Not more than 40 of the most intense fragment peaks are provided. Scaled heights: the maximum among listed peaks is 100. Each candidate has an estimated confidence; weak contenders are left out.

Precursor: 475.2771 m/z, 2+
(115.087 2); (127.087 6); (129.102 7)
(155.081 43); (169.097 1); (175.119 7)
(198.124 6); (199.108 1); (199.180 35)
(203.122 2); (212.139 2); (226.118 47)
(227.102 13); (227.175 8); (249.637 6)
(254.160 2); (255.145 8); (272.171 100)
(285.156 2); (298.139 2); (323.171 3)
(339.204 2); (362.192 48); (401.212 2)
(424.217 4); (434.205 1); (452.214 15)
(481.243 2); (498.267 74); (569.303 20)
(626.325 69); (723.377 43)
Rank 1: LLPGAPEPR
Match probability: 0.99
Also possible: none
PTMs: none; Formula: C43H72N12O12; Error: +0.4 ppm; Bonds covered: 7 of 8; Source protein: Torsin-3A (TOR3A, Q9H497); Taxon: Homo sapiens; Neutral mass: 948.540 Da
Matched peaks: int(PG-CO) = 127.087, int(PG) = 155.081, int(AP) = 169.097, y1 = 175.119, int(PE-CO) = 199.108, a2 = 199.180, int(PGA) = 226.118, int(PE) = 227.102, b2 = 227.175, y4^2 = 249.637, y2-H2O = 254.160, y2-NH3 = 255.145, y2 = 272.171, y5^2 = 285.156, int(APE) = 298.139, int(PGAP) = 323.171, int(LPGA) = 339.204, y7^2 = 362.192, y3 = 401.212, int(PGAPE) = 452.214, y4-NH3 = 481.243, y4 = 498.267, y5 = 569.303, y6 = 626.325, y7 = 723.377

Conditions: Sample: Homo sapiens. Fragmentation technique: HCD.